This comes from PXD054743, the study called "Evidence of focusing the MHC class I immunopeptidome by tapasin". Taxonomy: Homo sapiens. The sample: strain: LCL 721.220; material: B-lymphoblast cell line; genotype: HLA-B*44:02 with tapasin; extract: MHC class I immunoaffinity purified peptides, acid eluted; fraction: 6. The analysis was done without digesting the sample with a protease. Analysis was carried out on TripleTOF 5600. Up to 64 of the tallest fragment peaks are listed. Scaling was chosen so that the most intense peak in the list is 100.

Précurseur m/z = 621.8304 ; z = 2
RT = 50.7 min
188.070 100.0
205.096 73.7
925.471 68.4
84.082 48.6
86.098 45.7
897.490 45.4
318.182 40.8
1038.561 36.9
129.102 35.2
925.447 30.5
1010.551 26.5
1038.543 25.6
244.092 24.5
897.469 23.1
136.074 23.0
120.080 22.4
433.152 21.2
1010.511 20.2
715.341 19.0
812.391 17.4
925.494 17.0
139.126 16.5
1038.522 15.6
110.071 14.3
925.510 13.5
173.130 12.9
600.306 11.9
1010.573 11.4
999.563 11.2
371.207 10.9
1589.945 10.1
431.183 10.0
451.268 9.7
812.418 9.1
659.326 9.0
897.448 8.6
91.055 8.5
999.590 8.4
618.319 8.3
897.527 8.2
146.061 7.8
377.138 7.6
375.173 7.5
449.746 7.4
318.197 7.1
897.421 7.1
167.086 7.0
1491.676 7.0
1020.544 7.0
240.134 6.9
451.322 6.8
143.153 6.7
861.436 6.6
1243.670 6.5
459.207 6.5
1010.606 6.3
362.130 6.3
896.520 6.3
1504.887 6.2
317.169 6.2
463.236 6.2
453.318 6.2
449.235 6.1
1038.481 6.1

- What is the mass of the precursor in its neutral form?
  From (m/z − 1.00728) × 2 we get 1241.646 Da.

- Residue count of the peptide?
  Number of residues: 10.

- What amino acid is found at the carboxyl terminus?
  Residue: tryptophan (W).

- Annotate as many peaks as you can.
  205.096: y1 +W; 318.182: y2 +L; 999.563: y8; 244.092: b2 +NE; 600.306: b5 +TVR; 715.341: b6 +D; 812.391: b7 +P; 925.471: b8 +I; 463.236: b8++; 1038.561: b9 +L; 1020.544: b9-H2O; 86.098: immonium L/I

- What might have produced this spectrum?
  NETVRDPILW (99%)